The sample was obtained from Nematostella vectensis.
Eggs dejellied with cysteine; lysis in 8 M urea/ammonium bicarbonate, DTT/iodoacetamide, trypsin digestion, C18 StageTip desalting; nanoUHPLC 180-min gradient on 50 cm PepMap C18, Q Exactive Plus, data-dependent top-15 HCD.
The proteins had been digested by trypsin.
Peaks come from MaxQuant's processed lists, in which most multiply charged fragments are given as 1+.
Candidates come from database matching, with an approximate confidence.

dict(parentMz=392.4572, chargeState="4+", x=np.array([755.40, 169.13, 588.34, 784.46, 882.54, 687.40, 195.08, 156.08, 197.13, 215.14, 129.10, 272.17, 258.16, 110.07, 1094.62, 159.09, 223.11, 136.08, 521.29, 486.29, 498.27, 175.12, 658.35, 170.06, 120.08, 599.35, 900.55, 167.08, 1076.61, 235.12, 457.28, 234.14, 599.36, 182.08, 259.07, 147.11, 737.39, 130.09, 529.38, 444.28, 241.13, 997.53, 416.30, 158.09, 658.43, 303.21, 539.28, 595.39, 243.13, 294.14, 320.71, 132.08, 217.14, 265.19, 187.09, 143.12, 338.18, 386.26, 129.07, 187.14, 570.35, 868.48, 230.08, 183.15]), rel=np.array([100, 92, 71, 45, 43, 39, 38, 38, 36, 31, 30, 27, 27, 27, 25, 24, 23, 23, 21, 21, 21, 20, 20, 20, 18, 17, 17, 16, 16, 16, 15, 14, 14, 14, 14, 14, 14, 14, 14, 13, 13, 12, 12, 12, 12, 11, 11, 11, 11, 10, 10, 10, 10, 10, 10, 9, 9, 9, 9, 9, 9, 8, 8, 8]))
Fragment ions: 110.07 (Imm-H) | 129.07 (b2) | 158.09 (y1-NH3) | 175.12 (y1) | 303.21 (y2) | 521.29 (y4) | 658.35 (y5) | 737.39 (y6-H2O) | 755.40 (y6) | 868.48 (y7) | 997.53 (y8)
Peptide: GAVDGGLEIPHSMKR 99%
Modifications: none; Calculated monoisotopic mass: 1565.7984 Da; Error: +0.8 ppm; Backbone bonds with an ion: 8 of 14; Measured neutral mass: 1565.800 Da; Order not shown by the fragments: G1-A2, V3-L7, S12-M13